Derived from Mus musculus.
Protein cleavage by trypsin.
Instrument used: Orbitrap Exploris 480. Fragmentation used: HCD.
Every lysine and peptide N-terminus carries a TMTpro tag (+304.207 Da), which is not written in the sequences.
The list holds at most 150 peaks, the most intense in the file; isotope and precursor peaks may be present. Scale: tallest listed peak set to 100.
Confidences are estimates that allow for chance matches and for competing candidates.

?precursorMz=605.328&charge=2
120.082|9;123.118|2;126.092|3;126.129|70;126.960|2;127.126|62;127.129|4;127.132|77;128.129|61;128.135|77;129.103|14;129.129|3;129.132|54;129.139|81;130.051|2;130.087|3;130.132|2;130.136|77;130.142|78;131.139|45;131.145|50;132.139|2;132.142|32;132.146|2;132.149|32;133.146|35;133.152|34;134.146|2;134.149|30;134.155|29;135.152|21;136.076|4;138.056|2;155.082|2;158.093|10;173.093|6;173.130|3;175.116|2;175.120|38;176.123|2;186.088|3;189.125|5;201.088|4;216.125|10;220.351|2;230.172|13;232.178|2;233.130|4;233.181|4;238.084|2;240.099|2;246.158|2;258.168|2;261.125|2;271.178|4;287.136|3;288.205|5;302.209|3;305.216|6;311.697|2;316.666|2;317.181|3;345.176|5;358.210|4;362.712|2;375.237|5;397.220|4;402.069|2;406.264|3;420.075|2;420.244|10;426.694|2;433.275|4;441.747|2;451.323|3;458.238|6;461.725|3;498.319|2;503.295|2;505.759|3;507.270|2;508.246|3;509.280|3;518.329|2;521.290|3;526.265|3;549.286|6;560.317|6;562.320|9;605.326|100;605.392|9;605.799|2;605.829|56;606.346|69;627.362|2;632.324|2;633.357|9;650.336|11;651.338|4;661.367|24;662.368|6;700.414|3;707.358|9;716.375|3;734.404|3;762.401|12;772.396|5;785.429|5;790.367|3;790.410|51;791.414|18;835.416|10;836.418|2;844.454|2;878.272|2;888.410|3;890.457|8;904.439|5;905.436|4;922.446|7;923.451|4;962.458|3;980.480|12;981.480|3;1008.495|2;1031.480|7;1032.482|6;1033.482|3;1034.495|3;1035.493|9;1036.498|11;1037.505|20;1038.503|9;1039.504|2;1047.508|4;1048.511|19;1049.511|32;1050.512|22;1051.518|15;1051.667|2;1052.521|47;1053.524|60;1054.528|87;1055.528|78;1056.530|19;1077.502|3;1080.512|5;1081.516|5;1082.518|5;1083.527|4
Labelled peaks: tag reporter = 126.129, tag reporter = 127.126, tag reporter = 127.129, tag reporter = 127.132, tag reporter = 128.129, tag reporter = 128.135, tag reporter = 129.129, tag reporter = 129.132, tag reporter = 129.139, tag reporter = 130.132, tag reporter = 130.136, tag reporter = 130.142, tag reporter = 131.139, tag reporter = 131.145, tag reporter = 132.139, tag reporter = 132.142, tag reporter = 132.146, tag reporter = 132.149, tag reporter = 133.146, tag reporter = 133.152, tag reporter = 134.146, tag reporter = 134.149, tag reporter = 134.155, tag reporter = 135.152, y1-NH3 = 158.093, y1 = 175.120, y1 13C = 176.123, y2-NH3 = 271.178, int(TGQ) = 287.136, y2 = 288.205, whole tag = 305.216, y3-NH3 = 358.210, y3 = 375.237, b1 = 420.244, y4 = 503.295, a2 = 521.290, b2 = 549.286, y5 = 560.317, p 2+ = 605.326, p 2+ 13C = 605.829, b3-H2O = 632.324, b3 = 650.336, b3 13C = 651.338, y6 = 661.367, y6 13C = 662.368, b4 = 707.358, y7-H2O = 772.396, y7 = 790.410, y7 13C = 791.414, b5 = 835.416, b5 13C = 836.418, b6-H2O = 904.439, b6-H2O 13C = 905.436, b6 = 922.446, b6 13C = 923.451
Potential peptides:
  DETGQSLR, 99%
Backbone bonds with an ion: 7 of 7
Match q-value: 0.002
Protein match: tRNA (guanine(6)-N(2))-methyltransferase THUMP3 (Thumpd3, P97770)
Position in protein: 212-219
Measured neutral mass: 1208.641 Da
Residues the ladder does not order: none